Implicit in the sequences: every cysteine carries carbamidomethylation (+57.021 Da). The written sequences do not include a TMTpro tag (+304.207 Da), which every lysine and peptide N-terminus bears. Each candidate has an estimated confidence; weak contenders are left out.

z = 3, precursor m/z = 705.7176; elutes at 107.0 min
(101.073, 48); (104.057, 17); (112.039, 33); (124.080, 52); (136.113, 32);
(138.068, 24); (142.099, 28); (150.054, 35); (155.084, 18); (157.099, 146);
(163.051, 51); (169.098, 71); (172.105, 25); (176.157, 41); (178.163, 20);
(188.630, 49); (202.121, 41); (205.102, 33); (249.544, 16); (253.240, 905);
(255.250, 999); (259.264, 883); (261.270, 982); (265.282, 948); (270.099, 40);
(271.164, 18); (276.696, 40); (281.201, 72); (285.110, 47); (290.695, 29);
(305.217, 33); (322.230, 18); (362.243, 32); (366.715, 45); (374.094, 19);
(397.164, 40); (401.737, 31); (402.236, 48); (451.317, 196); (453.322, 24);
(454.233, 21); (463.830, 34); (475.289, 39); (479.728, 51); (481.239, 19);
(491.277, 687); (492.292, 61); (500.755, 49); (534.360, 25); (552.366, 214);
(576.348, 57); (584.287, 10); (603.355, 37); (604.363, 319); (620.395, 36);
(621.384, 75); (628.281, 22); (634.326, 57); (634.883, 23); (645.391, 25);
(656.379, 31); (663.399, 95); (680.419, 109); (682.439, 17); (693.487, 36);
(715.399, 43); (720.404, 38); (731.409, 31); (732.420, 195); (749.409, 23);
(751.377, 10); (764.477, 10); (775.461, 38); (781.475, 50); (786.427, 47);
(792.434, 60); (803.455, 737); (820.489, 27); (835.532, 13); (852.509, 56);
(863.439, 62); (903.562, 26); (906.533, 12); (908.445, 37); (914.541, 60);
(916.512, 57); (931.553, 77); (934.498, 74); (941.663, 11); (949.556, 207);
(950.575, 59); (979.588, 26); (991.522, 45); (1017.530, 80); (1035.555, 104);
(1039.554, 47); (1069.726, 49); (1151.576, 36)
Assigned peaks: 803.455 b5+, 491.277 b2+, 604.363 b3+, 552.366 y2+, 949.556 y6+, 451.317 y1+, 732.420 b4+, 680.419 y3+, 1035.555 b7+, 663.399 y3-NH3+, 1017.530 b7-H2O+, 931.553 y6-H2O+, 934.498 b6+, 852.509 y5+, 781.475 y4+, 786.427 b5-NH3+, 715.399 b4-NH3+, 475.289 y6++, 775.461 a5+, 534.360 y2-H2O+
Leading candidate: ADLQAMTMPATQTK
ID confidence: 99%
Chemical formula: C78[13C]14H157N19[15N]4O28S2
Precursor error: -2.4 ppm
Intensity explained: 31%
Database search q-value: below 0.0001
Protein: Melanoma-associated antigen D1 (Maged2, A0A061I0W8)
Position in protein: 111-124
Species: Cricetulus griseus
Measured neutral mass: 2114.131 Da

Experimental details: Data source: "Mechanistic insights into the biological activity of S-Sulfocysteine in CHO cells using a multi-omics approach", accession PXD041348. Sample organism: Cricetulus griseus. The sample: run type: fraction series; strain: CHO-K1 GS; material: cells; extract: tryptic peptides, high pH reversed-phase fraction; fraction: fraction 3. Proteins were digested with trypsin. Instrument for these spectra: timsTOF Pro.